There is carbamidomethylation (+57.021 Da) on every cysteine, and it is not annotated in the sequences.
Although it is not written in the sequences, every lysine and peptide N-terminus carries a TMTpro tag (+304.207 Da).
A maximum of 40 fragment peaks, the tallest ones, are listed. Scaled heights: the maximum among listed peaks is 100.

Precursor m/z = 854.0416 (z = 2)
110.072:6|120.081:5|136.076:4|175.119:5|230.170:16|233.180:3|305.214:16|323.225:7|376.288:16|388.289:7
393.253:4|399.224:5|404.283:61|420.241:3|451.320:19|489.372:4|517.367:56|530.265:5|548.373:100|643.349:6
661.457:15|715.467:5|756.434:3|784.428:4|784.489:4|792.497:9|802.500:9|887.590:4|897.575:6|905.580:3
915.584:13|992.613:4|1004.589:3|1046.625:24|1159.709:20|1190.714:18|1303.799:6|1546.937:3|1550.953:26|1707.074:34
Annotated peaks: y2 548.37, b1 404.28, b2 517.37, precursor 1707.07, b7 1046.63, b8 1159.71, y1 451.32, y8 1190.71, whole tag 305.21, a1 376.29, y3 661.46, b6 915.58, y4 792.50, b5 802.50, y9 1303.80, internal PTSLML 643.35, b6-H2O 897.58, b4 715.47, internal PTSLM 530.27, internal LPTS 399.22, y6 992.61, a2 489.37, b5-H2O 784.49, a6 887.59, y5 905.58
Best hit: VLPTSLMLPK
How sure: 99%
PTMs: only the fixed ones
Theoretical neutral mass: 1706.0661 Da
Share of listed intensity explained: 82%
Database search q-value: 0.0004
Protein match: Citramalyl-CoA lyase, mitochondrial (LOC103054680, A0A9F2WG84)
Protein positions: 41-50
Taxon: Python bivittatus
Precursor neutral mass: 1706.069 Da

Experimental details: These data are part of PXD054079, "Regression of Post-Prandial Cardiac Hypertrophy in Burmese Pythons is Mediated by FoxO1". Sample organism: Python bivittatus. Digested with trypsin. The mass spectrometer was Q Exactive HF-X. Fragments with a clear isotope pattern were recalculated as singly charged ions.